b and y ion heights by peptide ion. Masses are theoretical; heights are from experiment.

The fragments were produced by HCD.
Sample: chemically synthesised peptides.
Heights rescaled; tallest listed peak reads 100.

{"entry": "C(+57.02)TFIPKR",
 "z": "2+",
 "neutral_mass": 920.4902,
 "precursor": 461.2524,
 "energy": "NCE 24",
 "peaks": [[175.119,14.4,"y_1"],[262.086,36.6,"b_2"],[303.214,2.4,"y_2"],[330.713,6.5,"y_5²⁺"],[381.237,6.5,"y_6²⁺"],[400.267,100.0,"y_3"],[409.154,36.2,"b_3"],[513.351,36.6,"y_4"],[522.238,10.8,"b_4"],[660.419,97.8,"y_5"],[761.467,14.5,"y_6"]]}

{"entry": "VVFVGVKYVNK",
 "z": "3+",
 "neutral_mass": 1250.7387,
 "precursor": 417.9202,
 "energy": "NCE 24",
 "peaks": [[147.113,2.7,"y_1"],[199.144,12.2,"b_2"],[261.156,2.0,"y_2"],[326.195,0.4,"y_5²⁺"],[346.213,1.2,"b_3"],[360.224,0.8,"y_3"],[404.240,8.4,"y_7²⁺"],[453.774,9.6,"y_8²⁺"],[502.302,0.7,"b_5"],[523.287,3.1,"y_4"],[527.308,100.0,"y_9²⁺"],[576.842,42.6,"y_10²⁺"],[651.382,3.8,"y_5"],[750.451,0.9,"y_6"],[807.472,16.1,"y_7"],[892.529,0.5,"b_8"],[906.541,3.6,"y_8"]]}

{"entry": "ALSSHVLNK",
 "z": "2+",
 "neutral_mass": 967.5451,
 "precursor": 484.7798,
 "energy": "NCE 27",
 "peaks": [[147.113,10.2,"y_1"],[185.128,31.2,"b_2"],[261.156,14.1,"y_2"],[272.160,4.9,"b_3"],[305.687,3.6,"y_5²⁺"],[349.203,5.6,"y_6²⁺"],[374.240,9.8,"y_3"],[392.719,51.5,"y_7²⁺"],[449.261,26.3,"y_8²⁺"],[473.308,9.8,"y_4"],[496.251,5.0,"b_5"],[595.320,12.7,"b_6"],[610.367,12.3,"y_5"],[697.399,18.2,"y_6"],[708.404,11.4,"b_7"],[784.431,100.0,"y_7"],[822.447,9.1,"b_8"],[897.515,3.0,"y_8"]]}

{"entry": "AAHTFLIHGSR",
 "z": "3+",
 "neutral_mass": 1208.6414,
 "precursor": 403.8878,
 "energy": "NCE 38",
 "peaks": [[143.081,4.8,"b_2"],[175.119,34.7,"y_1"],[228.619,70.8,"y_4²⁺"],[262.151,5.1,"y_2"],[280.140,17.4,"b_3"],[285.161,6.1,"y_5²⁺"],[319.172,100.0,"y_3"],[321.174,1.1,"b_6²⁺"],[341.703,3.3,"y_6²⁺"],[381.188,12.4,"b_4"],[415.238,2.6,"y_7²⁺"],[456.231,89.5,"y_4"],[465.761,0.9,"y_8²⁺"],[528.257,8.2,"b_5"],[534.291,1.5,"y_9²⁺"],[569.315,27.7,"y_5"],[641.341,3.7,"b_6"],[682.399,15.8,"y_6"],[754.425,0.3,"b_7"],[829.468,6.2,"y_7"],[930.516,4.2,"y_8"]]}

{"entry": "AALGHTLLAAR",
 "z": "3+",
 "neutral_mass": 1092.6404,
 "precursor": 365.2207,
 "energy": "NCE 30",
 "peaks": [[143.081,50.1,"b_2"],[175.119,37.5,"y_1"],[246.156,9.4,"y_2"],[317.193,39.9,"y_3"],[391.238,73.0,"y_7²⁺"],[419.748,66.2,"y_8²⁺"],[430.277,52.0,"y_4"],[476.290,95.7,"y_9²⁺"],[511.809,56.3,"y_10²⁺"],[543.361,60.4,"y_5"],[644.409,100.0,"y_6"],[664.378,5.3,"b_7"],[781.468,8.8,"y_7"],[838.489,17.5,"y_8"]]}

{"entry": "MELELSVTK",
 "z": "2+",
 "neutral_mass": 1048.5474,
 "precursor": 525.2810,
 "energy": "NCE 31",
 "peaks": [[147.113,8.0,"y_1"],[248.160,24.8,"y_2"],[261.090,66.8,"b_2"],[347.229,6.8,"y_3"],[374.174,8.0,"b_3"],[395.239,1.0,"y_7²⁺"],[434.261,19.0,"y_4"],[503.217,3.1,"b_4"],[547.345,34.5,"y_5"],[676.388,33.1,"y_6"],[789.472,100.0,"y_7"],[918.514,44.9,"y_8"]]}

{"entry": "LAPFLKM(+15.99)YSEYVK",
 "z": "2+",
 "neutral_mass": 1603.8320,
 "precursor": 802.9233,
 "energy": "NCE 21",
 "peaks": [[147.113,7.0,"y_1"],[185.128,1.8,"b_2"],[246.181,3.6,"y_2"],[409.245,4.6,"y_3"],[429.250,1.4,"b_4"],[542.334,5.5,"b_5"],[625.319,1.6,"y_5"],[680.336,1.9,"b_11²⁺"],[710.863,100.0,"y_11²⁺"],[729.871,3.7,"b_12²⁺"],[746.381,6.8,"y_12²⁺"],[788.383,1.9,"y_6"],[935.418,4.8,"y_7"],[1063.513,3.6,"y_8"],[1176.597,1.1,"y_9"],[1196.602,1.9,"b_10"]]}

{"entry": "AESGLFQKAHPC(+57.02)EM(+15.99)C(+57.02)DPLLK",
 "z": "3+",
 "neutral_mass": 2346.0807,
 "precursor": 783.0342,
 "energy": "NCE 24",
 "peaks": [[147.113,16.7,"y_1"],[201.087,26.4,"b_2"],[260.197,13.3,"y_2"],[288.119,4.6,"b_3"],[345.140,6.3,"b_4"],[373.281,1.4,"y_3"],[458.225,11.3,"b_5"],[470.334,100.0,"y_4"],[535.275,10.7,"b_10²⁺"],[605.293,4.5,"b_6"],[639.780,79.3,"y_10²⁺"],[708.309,7.7,"y_11²⁺"],[728.338,1.6,"b_13²⁺"],[733.352,6.8,"b_7"],[743.828,5.1,"y_12²⁺"],[801.856,2.3,"b_14²⁺"],[807.875,8.9,"y_13²⁺"],[861.446,3.6,"b_8"],[871.905,9.8,"y_14²⁺"],[932.484,5.4,"b_9"],[939.384,67.0,"b_16²⁺"],[945.439,36.5,"y_15²⁺"],[1001.981,6.2,"y_16²⁺"],[1030.492,9.9,"y_17²⁺"],[1044.453,13.5,"b_18²⁺"],[1069.542,36.1,"b_10"],[1074.008,28.1,"y_18²⁺"],[1100.995,4.6,"b_19²⁺"],[1278.553,9.5,"y_10"]]}

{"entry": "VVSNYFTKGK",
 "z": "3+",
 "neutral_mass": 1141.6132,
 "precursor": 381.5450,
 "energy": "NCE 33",
 "peaks": [[147.113,15.9,"y_1"],[199.144,31.0,"b_2"],[204.134,74.4,"y_2"],[286.176,2.9,"b_3"],[332.229,63.9,"y_3"],[429.229,4.8,"y_7²⁺"],[433.277,100.0,"y_4"],[472.745,6.9,"y_8²⁺"],[522.280,3.9,"y_9²⁺"],[580.345,95.1,"y_5"],[743.409,74.6,"y_6"],[857.452,18.5,"y_7"],[944.484,27.2,"y_8"]]}

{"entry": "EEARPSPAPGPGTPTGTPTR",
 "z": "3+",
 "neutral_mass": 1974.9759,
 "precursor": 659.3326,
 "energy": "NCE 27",
 "peaks": [[175.119,4.4,"y_1"],[365.198,54.0,"y_7²⁺"],[373.219,8.1,"y_3"],[415.722,4.3,"y_8²⁺"],[419.706,3.2,"b_8²⁺"],[468.233,7.2,"b_9²⁺"],[474.267,3.9,"y_4"],[486.231,5.7,"b_4"],[492.759,39.3,"y_10²⁺"],[496.743,4.5,"b_10²⁺"],[531.289,8.5,"y_5"],[569.796,99.7,"y_12²⁺"],[573.781,4.3,"b_12²⁺"],[624.304,20.2,"b_13²⁺"],[632.336,10.8,"y_6"],[670.315,4.0,"b_6"],[729.389,97.7,"y_7"],[830.437,8.5,"y_8"],[838.405,100.0,"b_8"],[887.458,6.8,"y_9"],[984.511,8.9,"y_10"],[992.480,31.0,"b_10"],[1041.532,8.7,"y_11"],[1138.585,5.4,"y_12"],[1146.554,4.2,"b_12"],[1247.601,13.2,"b_13"]]}

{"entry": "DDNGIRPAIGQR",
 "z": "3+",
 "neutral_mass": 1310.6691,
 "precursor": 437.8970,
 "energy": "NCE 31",
 "peaks": [[175.119,23.8,"y_1"],[180.603,0.9,"y_3²⁺"],[231.061,19.0,"b_2"],[237.145,1.4,"y_4²⁺"],[303.178,3.6,"y_2"],[321.190,6.8,"y_6²⁺"],[345.104,1.4,"b_3"],[360.199,45.2,"y_3"],[399.241,29.0,"y_7²⁺"],[402.126,3.1,"b_4"],[455.783,16.9,"y_8²⁺"],[473.283,15.8,"y_4"],[484.293,87.6,"y_9²⁺"],[505.257,1.1,"b_10²⁺"],[541.315,100.0,"y_10²⁺"],[544.320,8.8,"y_5"],[569.286,3.4,"b_11²⁺"],[598.828,13.3,"y_11²⁺"],[641.373,34.8,"y_6"],[671.311,1.2,"b_6"],[839.401,1.4,"b_8"]]}

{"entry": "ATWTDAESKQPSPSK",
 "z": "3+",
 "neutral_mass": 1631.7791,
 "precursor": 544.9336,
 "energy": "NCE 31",
 "peaks": [[147.113,17.5,"y_1"],[173.092,41.2,"b_2"],[234.145,4.6,"y_2"],[258.145,5.2,"y_5²⁺"],[331.198,33.1,"y_3"],[359.171,0.8,"b_3"],[386.222,2.2,"y_7²⁺"],[418.230,5.6,"y_4"],[429.738,10.8,"y_8²⁺"],[460.219,1.4,"b_4"],[494.259,4.5,"y_9²⁺"],[515.282,52.1,"y_5"],[529.777,23.1,"y_10²⁺"],[575.246,1.1,"b_5"],[587.291,36.5,"y_11²⁺"],[637.815,100.0,"y_12²⁺"],[643.341,7.9,"y_6"],[700.328,2.7,"b_13²⁺"],[730.854,75.5,"y_13²⁺"],[743.844,1.4,"b_14²⁺"],[771.436,6.1,"y_7"],[781.378,7.6,"y_14²⁺"],[858.468,15.6,"y_8"],[987.511,8.5,"y_9"],[1058.548,5.9,"y_10"],[1173.575,9.4,"y_11"],[1274.622,4.8,"y_12"]]}